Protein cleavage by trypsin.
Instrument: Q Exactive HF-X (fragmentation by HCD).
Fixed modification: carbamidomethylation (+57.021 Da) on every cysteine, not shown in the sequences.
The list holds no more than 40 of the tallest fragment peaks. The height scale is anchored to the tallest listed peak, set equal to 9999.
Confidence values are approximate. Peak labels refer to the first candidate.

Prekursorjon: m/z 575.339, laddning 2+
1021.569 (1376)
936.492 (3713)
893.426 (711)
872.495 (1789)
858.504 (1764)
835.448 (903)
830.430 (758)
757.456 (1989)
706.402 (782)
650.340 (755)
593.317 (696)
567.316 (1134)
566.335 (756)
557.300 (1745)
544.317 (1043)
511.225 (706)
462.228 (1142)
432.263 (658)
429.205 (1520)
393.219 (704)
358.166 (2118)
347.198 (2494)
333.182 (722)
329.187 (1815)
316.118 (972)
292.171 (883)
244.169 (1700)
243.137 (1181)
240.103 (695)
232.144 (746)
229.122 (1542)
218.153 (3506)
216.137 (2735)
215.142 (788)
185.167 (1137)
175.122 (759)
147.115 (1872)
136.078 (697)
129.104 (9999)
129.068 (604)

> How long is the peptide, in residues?
Its length is 10 residues.

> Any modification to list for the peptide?
No modifications to list.

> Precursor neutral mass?
A neutral mass of 1148.663 Da follows from (m/z − 1.00728) × 2.

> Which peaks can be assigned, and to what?
- y1 +K, 147.115
- y2 +P, 244.169
- y7, 757.456
- y8 +T, 858.504
- y9 +Y, 1021.569
- b2 +KY, 292.171
- b3 +T, 393.219
- y1-H2O, 129.104
- p-H2O(2+), 566.335
- imm Y, 136.078

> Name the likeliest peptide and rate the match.
KYTPLTTTPK
Match confidence: very strong
Other contenders: none found

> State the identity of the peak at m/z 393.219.
For m/z 393.219, the assignment is b3: the first 3 residues (KYT), charge 1+.